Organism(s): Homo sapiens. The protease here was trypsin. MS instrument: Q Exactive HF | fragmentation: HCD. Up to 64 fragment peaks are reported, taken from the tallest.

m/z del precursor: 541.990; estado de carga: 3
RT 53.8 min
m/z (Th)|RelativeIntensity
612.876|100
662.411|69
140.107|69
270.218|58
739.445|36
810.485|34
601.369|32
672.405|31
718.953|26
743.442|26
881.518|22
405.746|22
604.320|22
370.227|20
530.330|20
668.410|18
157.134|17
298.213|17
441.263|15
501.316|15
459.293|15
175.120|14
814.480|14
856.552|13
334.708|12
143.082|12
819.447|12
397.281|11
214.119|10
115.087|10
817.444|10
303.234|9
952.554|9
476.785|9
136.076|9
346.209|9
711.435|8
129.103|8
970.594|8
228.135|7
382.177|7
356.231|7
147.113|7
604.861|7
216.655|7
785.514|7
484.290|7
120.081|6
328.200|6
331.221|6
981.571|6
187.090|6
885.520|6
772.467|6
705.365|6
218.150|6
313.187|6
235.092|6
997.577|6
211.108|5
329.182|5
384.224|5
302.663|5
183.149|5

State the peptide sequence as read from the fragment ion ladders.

Precursor neutral mass is 1622.948 Da (m/z 541.990, charge state 3+).

The y-ion series, read from the C-terminus, with a start of 19.018 (water plus a proton):
y1 147.113: +128.095 = K
y2 218.150: +71.037 = A
y3 346.209: +128.059 = Q
y4 459.293: +113.084 = L/I
y5 530.330: +71.037 = A
y6 601.369: +71.039 = A
y7 672.405: +71.036 = A
y8 743.442: +71.037 = A
y9 814.480: +71.038 = A
y10 885.520: +71.040 = A
From the last y ion up to MH+: 738.44 = a gap of unknown composition

b ladder (N-terminus first), start = proton (1.007):
b? 484.290: +483.283 = a gap of unknown composition
b? 668.410: +184.120 = a gap that could be A + L/I
b? 739.445: +71.035 = A
b? 810.485: +71.040 = A
b? 881.518: +71.033 = A
b? 952.554: +71.036 = A

That gives {483.283}{184.120}AAAAAAALQAK; these steps do not settle the rest. I and L are not distinguished.

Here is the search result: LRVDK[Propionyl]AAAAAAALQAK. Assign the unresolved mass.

483.283: LRVD, 483.281 by calculation
184.120: K[Propionyl], 184.121 by calculation
The peptide's calculated mass is 1622.947 Da.

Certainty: probable, 90%
Peak assignments:
129.103 → y1-H2O
147.113 → y1
214.119 → internal-AAA
218.150 → y2
313.187 → internal-ALQ
328.200 → y3-H2O
329.182 → y3-NH3
334.708 → b5++
346.209 → y3
370.227 → b6++
384.224 → internal-AALQ
405.746 → b7++
441.263 → b8++
459.293 → y4
476.785 → b9++
484.290 → b4
530.330 → y5
601.369 → y6
668.410 → b5
672.405 → y7
739.445 → b6
743.442 → y8
810.485 → b7
814.480 → y9
881.518 → b8
885.520 → y10
952.554 → b9